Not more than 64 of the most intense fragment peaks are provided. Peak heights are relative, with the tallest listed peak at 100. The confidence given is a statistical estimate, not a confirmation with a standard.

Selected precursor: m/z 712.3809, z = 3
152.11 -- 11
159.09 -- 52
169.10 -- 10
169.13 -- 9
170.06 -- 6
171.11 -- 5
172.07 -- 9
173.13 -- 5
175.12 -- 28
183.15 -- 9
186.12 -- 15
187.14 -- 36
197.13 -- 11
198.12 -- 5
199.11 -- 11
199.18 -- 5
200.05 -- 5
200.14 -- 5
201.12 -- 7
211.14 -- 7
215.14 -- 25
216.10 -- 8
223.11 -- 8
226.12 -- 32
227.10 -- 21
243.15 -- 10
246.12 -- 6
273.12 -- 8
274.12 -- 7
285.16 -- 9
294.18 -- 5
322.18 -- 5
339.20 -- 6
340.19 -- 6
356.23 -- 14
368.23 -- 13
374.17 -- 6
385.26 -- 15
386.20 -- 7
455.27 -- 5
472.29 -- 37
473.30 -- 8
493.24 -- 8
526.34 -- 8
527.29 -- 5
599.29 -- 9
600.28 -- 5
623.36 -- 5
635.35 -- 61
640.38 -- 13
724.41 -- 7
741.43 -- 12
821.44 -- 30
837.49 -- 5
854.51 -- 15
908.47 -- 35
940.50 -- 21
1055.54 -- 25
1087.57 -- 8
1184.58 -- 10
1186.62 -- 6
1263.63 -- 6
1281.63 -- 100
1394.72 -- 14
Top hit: LTNGLGK[Carbamidomethyl]IPEFSWYSPLR - more likely than not, 70%
Observed mass: 2134.121 Da
Explained peaks: 175.12 = y1, 385.26 = y3, 472.29 = y4, 635.35 = y5, 821.44 = y6, 908.47 = y7, 1055.54 = y8, 1184.58 = y9, 1281.63 = y10, 1394.72 = y11, 215.14 = b2, 386.20 = b4, 741.43 = b7, 854.51 = b8, 368.23 = y3-NH3, 455.27 = y4-NH3, 1263.63 = y10-H2O, 197.13 = b2-H2O, 724.41 = b7-NH3, 837.49 = b8-NH3, 187.14 = a2, 171.11 = int. GL, 172.07 = int. NG, 183.15 = int. IP-CO, 199.11 = int. PE-CO, 211.14 = int. IP, 216.10 = int. TN, 227.10 = int. PE, 243.15 = int. GK[Carbamidomethyl], 246.12 = int. SW-CO, 273.12 = int. TNG, 274.12 = int. SW, 285.16 = int. NGL, 340.19 = int. IPE, 356.23 = int. LGK[Carbamidomethyl], 374.17 = int. PEF, 159.09 = Imm-W

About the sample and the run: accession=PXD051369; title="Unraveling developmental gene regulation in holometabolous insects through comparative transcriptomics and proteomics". Origin (species): Bombyx mori. Experimental condition: material: whole animal; time: pupa, day 3 post-pupation; stage: pupa. Peptides were produced with trypsin as the protease. Instrument = Orbitrap Exploris 480; fragmentation = HCD.